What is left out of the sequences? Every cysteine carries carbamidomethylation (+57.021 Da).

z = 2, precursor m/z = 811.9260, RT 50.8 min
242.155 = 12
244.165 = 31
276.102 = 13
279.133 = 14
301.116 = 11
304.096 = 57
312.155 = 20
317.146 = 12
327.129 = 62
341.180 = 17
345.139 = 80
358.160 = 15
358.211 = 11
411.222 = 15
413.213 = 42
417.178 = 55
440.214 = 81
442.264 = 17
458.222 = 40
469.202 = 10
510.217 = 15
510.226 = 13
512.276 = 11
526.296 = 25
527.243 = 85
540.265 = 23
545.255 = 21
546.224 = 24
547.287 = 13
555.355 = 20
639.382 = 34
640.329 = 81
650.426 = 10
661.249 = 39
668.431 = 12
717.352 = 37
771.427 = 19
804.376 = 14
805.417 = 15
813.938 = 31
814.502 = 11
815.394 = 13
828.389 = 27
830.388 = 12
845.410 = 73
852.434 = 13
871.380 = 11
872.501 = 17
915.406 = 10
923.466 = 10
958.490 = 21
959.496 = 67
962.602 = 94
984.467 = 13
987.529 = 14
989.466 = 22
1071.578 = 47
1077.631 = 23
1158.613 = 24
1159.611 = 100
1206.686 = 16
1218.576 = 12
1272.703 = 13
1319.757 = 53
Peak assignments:
  413.21 y3
  526.30 y4
  639.38 y5
  962.60 y8
  1077.63 y9
  1319.76 y11
  304.10 b2
  417.18 b3
  546.22 b4
  661.25 b5
  871.38 b7
  984.47 b8
  276.10 a2
  358.16 int LED
What it could be:
* CE(+14.02)LEDPLILIHEK | 90%
Modifications: methylation on E2
Calculated mass: 1621.8385 Da
Precursor mass error: -0.7 ppm
Backbone bonds with an ion: 8 of 12
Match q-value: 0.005

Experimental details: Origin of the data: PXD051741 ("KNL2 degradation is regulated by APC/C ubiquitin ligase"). The sample under study is from Arabidopsis thaliana. Sample details: extract: IgG bead affinity purification, in-gel tryptic digest. The peptides result from digestion with trypsin. Instrument used: maXis.